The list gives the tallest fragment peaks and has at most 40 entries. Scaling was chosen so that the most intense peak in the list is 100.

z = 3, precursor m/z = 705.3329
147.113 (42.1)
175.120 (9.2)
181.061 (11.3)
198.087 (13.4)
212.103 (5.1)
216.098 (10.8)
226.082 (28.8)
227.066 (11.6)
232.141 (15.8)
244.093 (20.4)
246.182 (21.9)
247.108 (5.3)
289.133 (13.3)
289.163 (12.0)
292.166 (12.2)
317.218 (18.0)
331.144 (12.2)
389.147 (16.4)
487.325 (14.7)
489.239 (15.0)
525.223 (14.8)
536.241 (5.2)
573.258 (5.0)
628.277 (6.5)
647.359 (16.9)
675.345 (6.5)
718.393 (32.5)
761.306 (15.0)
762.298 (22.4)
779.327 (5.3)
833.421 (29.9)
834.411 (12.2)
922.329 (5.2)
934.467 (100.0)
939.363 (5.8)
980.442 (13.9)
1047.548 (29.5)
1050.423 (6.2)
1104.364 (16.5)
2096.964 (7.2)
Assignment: QDYKEDC(cam)KLTDAC(cam)GLAVK (prob. 99%)
Molecular formula: C88H144N24O32S2
Theoretical neutral mass: 2112.9820 Da
Order taken from the database: Q1-D2, Y3-D6, C7-K8, G14-L15
Annotation: y1 (147.113); a2 (216.098); b2-H2O (226.082); b2-NH3 (227.066); b2 (244.093); y2 (246.182); int(C(cam)K) (289.133); int(YK) (292.166); y3 (317.218); int(C(cam)GL) (331.144); b3-H2O (389.147); y5 (487.325); b8-H2O++ (525.223); y6 (647.359); y7 (718.393); b6-H2O (761.306); b6-NH3 (762.298); b6 (779.327); y8 (833.421); b7-NH3 (922.329); y9 (934.467); y10 (1047.548); b8-NH3 (1050.423)

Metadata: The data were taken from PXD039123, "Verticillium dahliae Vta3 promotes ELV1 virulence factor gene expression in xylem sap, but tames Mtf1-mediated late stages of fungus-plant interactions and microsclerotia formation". Sample source (organism): Verticillium dahliae JR2. Sample details: strain: JR2; material: mycelium; medium: potato dextrose medium; time: 5 days growth; extract: GFP-Trap pull-down eluate. The protein sample was treated with trypsin for digestion. What were the spectra measured on? Q Exactive HF. Multiply charged fragments may be listed at their singly charged m/z, since the data were charge-deconvoluted.